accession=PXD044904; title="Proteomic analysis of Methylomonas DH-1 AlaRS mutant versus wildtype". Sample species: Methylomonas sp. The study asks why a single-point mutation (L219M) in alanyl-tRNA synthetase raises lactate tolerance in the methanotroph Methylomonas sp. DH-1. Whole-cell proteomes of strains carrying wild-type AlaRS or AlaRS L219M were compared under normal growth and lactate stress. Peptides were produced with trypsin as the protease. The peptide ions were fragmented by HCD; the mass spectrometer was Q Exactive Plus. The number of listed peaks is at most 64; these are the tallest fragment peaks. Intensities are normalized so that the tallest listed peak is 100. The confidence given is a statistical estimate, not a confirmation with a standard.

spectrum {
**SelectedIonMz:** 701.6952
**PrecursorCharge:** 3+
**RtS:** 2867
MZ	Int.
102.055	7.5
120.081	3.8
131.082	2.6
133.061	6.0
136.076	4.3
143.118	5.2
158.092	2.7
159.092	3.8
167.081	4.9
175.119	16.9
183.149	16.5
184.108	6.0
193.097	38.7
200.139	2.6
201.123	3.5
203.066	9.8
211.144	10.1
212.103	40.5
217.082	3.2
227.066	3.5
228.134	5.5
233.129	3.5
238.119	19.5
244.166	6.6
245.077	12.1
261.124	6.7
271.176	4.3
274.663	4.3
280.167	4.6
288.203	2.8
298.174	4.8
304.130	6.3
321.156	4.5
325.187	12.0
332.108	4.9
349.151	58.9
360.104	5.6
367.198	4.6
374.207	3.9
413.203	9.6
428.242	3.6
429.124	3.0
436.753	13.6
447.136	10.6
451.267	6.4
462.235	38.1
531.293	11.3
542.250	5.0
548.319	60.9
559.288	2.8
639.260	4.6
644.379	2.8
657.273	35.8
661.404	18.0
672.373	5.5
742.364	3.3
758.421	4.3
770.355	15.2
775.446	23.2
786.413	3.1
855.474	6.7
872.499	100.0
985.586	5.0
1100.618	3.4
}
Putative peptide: (cam)-YQLPISDEDLPNLPYIR (prob. 75%); alternatively something else (prob. 25%)
Measured neutral mass: 2102.064 Da
Peak labels:
102.055  Imm-E
136.076  Imm-Y
158.092  y1-NH3+
175.119  y1+
183.149  int. LP-CO
184.108  int. PN-CO
193.097  a1+
200.139  int. NL-CO
201.123  int. IS
203.066  int. SD
211.144  int. LP
212.103  int. PN
217.082  int. DE-CO
227.066  int. DE-H2O
228.134  int. NL
233.129  int. PY-CO
245.077  int. DE
261.124  int. PY
271.176  y2-NH3+
274.663  y4++
280.167  int. PIS-H2O
288.203  y2+
298.174  int. PIS
321.156  a2+
325.187  int. LPN
332.108  int. SDE
349.151  b2+
360.104  int. DED
374.207  int. LPY
413.203  int. PISD
428.242  y7-NH3++
436.753  y7++
447.136  int. SDED
451.267  y3+
462.235  b3+
531.293  y4-NH3+
548.319  y4+
559.288  b4+
644.379  y5-NH3+
657.273  int. PISDED
661.404  y5+
672.373  b5+
758.421  y6-NH3+
775.446  y6+
855.474  y7-NH3+
872.499  y7+
985.586  y8+
1100.618  y9+